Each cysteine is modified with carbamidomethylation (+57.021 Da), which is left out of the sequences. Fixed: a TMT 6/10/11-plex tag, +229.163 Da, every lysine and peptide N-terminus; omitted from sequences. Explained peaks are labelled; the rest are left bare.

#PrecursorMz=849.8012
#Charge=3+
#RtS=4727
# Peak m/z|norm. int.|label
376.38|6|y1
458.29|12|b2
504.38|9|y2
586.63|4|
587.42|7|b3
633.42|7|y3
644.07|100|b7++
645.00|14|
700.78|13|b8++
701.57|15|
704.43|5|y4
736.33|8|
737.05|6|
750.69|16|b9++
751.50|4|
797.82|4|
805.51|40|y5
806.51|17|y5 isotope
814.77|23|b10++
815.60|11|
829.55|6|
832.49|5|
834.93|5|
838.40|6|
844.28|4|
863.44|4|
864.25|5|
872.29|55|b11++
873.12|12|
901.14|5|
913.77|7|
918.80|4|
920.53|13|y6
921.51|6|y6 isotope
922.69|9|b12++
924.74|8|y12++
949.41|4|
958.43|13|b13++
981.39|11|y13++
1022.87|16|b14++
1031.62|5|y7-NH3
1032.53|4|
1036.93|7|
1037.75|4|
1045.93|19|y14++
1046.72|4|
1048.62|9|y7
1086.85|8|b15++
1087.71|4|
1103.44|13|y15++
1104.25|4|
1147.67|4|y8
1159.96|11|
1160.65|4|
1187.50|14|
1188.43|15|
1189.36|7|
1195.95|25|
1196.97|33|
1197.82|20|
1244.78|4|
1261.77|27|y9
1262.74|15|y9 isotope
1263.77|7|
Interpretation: IDEIKNDNVQDTAEQK
Confidence in the match: confident, 99%
Modifications: only the fixed ones | Molecular formula: C100[13C]12H186N25[15N]3O38 | Share of listed intensity explained: 62% | Bonds covered: 13 of 15 | From protein: Tumor necrosis factor receptor superfamily member 6 (FAS, P25445) | Taxon: Homo sapiens | Precursor neutral mass: 2546.382 Da | Order taken from the database: K5-D7

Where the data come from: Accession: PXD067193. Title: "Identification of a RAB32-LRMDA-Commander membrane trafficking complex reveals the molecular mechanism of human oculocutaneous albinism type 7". The material is from Homo sapiens. Experimental condition: material: GFP-trap pulldown from cultured cells; treatment: GFP-trap pull-down; method: TMT 10plex, high-pH fractionated, SPS-MS3, Proteome Discoverer result file. Digestion: trypsin. Fragmentation was done with CID. MS2 resolution: low (0.5 m/z tolerance).